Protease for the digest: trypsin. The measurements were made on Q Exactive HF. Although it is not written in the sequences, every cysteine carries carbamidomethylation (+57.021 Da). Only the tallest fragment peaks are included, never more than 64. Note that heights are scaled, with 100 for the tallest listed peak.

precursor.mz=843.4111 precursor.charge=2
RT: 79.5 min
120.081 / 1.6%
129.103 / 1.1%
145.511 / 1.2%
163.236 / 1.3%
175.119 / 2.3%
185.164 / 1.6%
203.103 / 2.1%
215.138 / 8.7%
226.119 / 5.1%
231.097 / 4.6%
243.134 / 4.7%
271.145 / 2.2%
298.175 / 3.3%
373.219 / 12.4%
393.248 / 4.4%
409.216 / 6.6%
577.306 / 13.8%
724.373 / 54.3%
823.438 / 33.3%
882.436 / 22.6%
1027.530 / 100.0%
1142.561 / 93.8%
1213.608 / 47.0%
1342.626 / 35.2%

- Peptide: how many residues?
  Number of residues: 15.

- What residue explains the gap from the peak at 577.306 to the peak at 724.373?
  The peaks are 147.067 apart, matching phenylalanine (F) with residue mass 147.068.

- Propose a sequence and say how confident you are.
  ELTEADGFVFGFPTR
Posterior probability: 99%

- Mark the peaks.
  Imm-F = 120.081, y1 = 175.119, int TE-CO = 203.103, a2 = 215.138, int TE = 231.097, b2 = 243.134, y3 = 373.219, y5 = 577.306, y6 = 724.373, y7 = 823.438, y9 = 1027.530, y10 = 1142.561, y11 = 1213.608, y12 = 1342.626

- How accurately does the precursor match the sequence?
  The m/z calculates to 843.4121, so the error is -1.2 ppm.

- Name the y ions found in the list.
  y1, y3, y5, y6, y7, y9, y10, y11 and y12.